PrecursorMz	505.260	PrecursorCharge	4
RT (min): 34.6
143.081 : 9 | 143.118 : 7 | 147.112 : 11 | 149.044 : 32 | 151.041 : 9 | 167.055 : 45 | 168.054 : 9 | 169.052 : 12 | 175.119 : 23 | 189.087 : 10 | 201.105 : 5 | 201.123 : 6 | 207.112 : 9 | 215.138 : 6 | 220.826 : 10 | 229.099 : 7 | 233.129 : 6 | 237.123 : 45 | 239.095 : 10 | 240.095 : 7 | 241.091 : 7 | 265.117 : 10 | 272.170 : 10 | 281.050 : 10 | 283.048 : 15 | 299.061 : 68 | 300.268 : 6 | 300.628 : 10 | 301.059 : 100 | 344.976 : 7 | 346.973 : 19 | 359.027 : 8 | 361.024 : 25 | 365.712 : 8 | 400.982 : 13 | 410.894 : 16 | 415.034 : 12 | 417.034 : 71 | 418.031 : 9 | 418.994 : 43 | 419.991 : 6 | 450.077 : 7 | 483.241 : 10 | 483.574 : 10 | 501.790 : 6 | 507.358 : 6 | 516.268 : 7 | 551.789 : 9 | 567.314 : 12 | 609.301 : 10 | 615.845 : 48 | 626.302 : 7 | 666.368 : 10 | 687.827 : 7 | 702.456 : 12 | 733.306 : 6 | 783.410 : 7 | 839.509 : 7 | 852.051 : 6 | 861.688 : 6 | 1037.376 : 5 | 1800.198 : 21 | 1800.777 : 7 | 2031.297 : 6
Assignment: TYSTSFTPMYHAVTKRK
Estimated probability: 99%
Runners-up: none found
Modifications: none; Formula: C91H140N24O26S; Calculated monoisotopic mass: 2017.0091 Da; Matched intensity: 19%; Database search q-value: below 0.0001; From protein: Glutathione reductase, mitochondrial (GSR, P00390); Residues whose order the peaks leave open: T1-Y2, S3-T4, S5-F6, A12-R16
Ions assigned:
143.081 : 9 "unassigned" | 143.118 : 7 "unassigned" | 147.112 : 11 "y(1)" | 149.044 : 32 "unassigned" | 151.041 : 9 "unassigned" | 167.055 : 45 "unassigned" | 168.054 : 9 "unassigned" | 169.052 : 12 "unassigned" | 175.119 : 23 "unassigned" | 189.087 : 10 "unassigned" | 201.105 : 5 "unassigned" | 201.123 : 6 "unassigned" | 207.112 : 9 "unassigned" | 215.138 : 6 "unassigned" | 220.826 : 10 "unassigned" | 229.099 : 7 "unassigned" | 233.129 : 6 "unassigned" | 237.123 : 45 "a(2)" | 239.095 : 10 "unassigned" | 240.095 : 7 "unassigned" | 241.091 : 7 "unassigned" | 265.117 : 10 "b(2)" | 272.170 : 10 "unassigned" | 281.050 : 10 "unassigned" | 283.048 : 15 "unassigned" | 299.061 : 68 "unassigned" | 300.268 : 6 "unassigned" | 300.628 : 10 "unassigned" | 301.059 : 100 "unassigned" | 344.976 : 7 "unassigned" | 346.973 : 19 "unassigned" | 359.027 : 8 "unassigned" | 361.024 : 25 "unassigned" | 365.712 : 8 "unassigned" | 400.982 : 13 "unassigned" | 410.894 : 16 "y(10) 3+" | 415.034 : 12 "unassigned" | 417.034 : 71 "unassigned" | 418.031 : 9 "unassigned" | 418.994 : 43 "unassigned" | 419.991 : 6 "unassigned" | 450.077 : 7 "unassigned" | 483.241 : 10 "unassigned" | 483.574 : 10 "unassigned" | 501.790 : 6 "y(8) 2+" | 507.358 : 6 "unassigned" | 516.268 : 7 "unassigned" | 551.789 : 9 "unassigned" | 567.314 : 12 "y(9) 2+" | 609.301 : 10 "unassigned" | 615.845 : 48 "y(10) 2+" | 626.302 : 7 "unassigned" | 666.368 : 10 "y(11) 2+" | 687.827 : 7 "unassigned" | 702.456 : 12 "y(6)" | 733.306 : 6 "unassigned" | 783.410 : 7 "y(13) 2+" | 839.509 : 7 "y(7)" | 852.051 : 6 "unassigned" | 861.688 : 6 "unassigned" | 1037.376 : 5 "unassigned" | 1800.198 : 21 "unassigned" | 1800.777 : 7 "unassigned" | 2031.297 : 6 "unassigned"

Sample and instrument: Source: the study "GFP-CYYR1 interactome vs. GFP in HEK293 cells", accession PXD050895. Sample organism: Homo sapiens. Recorded for this sample: strain: HEK293; material: cell lysate; extract: GFP-Trap affinity pull-down. Proteolysis: trypsin. Instrument = Q Exactive HF-X; fragmentation = HCD.